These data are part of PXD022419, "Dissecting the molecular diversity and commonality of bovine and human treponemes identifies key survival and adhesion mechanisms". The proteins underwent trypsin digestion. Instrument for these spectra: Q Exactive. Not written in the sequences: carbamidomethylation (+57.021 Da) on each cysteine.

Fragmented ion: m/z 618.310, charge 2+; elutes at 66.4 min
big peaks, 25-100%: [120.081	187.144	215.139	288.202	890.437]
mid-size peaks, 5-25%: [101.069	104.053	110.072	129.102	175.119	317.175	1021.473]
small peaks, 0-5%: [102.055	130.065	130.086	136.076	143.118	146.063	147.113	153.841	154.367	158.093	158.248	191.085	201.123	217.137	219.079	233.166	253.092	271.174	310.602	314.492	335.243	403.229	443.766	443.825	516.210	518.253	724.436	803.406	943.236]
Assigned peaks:
immonium M	104.053
y1-NH3	158.093
y1	175.119
a2	187.144
int MS-CO	191.085
b2	215.139
int MS	219.079
y2-NH3	271.174
y2	288.202
y3	403.229
int WVDD	516.210
y4	518.253
y6	803.406
y7	890.437
y8	1021.473
Shortlist: {"TLMSWVDDIR": 0.99}
Modified residues: none
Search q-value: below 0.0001
Protein match: Pyruvate, phosphate dikinase (ppdK, A0A0B7GVS2)
Protein positions: 540-549
Residues whose order the peaks leave open: T1-L2, W5-V6